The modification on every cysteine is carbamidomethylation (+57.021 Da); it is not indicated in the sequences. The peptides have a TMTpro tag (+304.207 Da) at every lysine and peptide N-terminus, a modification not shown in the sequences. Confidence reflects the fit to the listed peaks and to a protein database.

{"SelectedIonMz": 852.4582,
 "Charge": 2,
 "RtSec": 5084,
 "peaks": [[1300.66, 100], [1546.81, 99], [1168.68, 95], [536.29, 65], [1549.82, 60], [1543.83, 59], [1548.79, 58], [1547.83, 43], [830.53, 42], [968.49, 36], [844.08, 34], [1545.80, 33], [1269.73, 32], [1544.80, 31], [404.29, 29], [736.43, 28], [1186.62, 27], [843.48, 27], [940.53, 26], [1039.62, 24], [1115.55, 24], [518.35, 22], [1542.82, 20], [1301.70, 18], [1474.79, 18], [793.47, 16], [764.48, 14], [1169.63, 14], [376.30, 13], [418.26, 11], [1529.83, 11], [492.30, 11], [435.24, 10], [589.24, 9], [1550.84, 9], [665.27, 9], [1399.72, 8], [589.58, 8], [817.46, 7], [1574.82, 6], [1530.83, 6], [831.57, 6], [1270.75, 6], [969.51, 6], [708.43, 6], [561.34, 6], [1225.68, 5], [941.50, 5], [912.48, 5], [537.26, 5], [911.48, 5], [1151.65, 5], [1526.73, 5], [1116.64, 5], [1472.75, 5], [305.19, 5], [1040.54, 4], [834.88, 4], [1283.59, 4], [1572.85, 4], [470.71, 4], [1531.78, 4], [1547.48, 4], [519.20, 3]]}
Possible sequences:
- VNAFGFVETPYR, near certain, 99%
Elemental formula: C74[13C]7H119N17[15N]2O21
Monoisotopic mass: 1702.9003 Da
Precursor error: +0.9 ppm
Share of listed intensity explained: 55%
From protein: DNA-directed RNA polymerase subunit beta (rpoB, A0A291QE99)
Precursor neutral mass: 1702.902 Da
Order not shown by the fragments: P10-Y11
Marked peaks: {"1300.66": "y11", "1168.68": "b8", "536.29": "y4", "968.49": "y8", "1269.73": "b9", "404.29": "b1", "736.43": "b4", "1186.62": "y10", "843.48": "p-H2O^2+", "940.53": "b6", "1039.62": "b7", "1115.55": "y9", "518.35": "b2", "1301.70": "y11 iso1", "793.47": "b5", "764.48": "y6", "1169.63": "b8 iso1", "376.30": "a1", "418.26": "y3-NH3", "1529.83": "b11", "435.24": "y3", "589.24": "b3", "665.27": "y5", "1530.83": "b11 iso1", "1270.75": "b9 iso1", "969.51": "y8 iso1", "708.43": "a4", "561.34": "a3", "941.50": "b6 iso1", "912.48": "a6", "537.26": "y4 iso1", "911.48": "y7", "1151.65": "b8-NH3", "1116.64": "y9 iso1", "1040.54": "b7 iso1", "1283.59": "y11-NH3"}

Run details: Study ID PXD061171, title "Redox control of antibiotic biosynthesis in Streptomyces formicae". The sample originates from Streptomyces formicae. Conditions of this sample: material: whole-cell biomass; medium: SFM agar; time: 5 days growth. Peptides were generated by digestion with trypsin. MS instrument: Orbitrap Eclipse | fragmentation: CID. Low-resolution MS/MS; allow 0.5 m/z on fragment masses.